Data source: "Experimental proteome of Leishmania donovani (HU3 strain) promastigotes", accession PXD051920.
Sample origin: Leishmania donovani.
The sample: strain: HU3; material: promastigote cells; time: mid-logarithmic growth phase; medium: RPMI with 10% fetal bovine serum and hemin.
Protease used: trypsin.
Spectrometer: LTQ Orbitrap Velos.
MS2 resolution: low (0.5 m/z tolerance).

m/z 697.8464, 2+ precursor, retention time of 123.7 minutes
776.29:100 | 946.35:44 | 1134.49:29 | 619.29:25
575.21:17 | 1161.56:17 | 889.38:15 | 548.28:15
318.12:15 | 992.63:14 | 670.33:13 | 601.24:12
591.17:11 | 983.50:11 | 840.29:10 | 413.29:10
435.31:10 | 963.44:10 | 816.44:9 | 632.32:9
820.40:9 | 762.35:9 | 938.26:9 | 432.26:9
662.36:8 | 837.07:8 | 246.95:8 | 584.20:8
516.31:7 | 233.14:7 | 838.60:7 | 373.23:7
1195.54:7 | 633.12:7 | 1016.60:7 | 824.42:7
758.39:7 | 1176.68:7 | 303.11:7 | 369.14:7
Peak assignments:
233.14: a2
303.11: y3
318.12: b3
432.26: y4
575.21: y5
601.24: b6-H2O
619.29: b6
632.32: y6
758.39: y8-H2O
776.29: y8
820.40: b9
889.38: y9
946.35: y10
963.44: b10
1134.49: y12
Peptide: FLGMGISGGE(+14.02)EGAR (confidence 85%)
Modified residues: methylation on E10
Theoretical neutral mass: 1393.6660 Da
Precursor mass error: +8.8 ppm
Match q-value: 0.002
Measured neutral mass: 1393.678 Da
Order taken from the database: F1-L2, S7-G8, G12-R14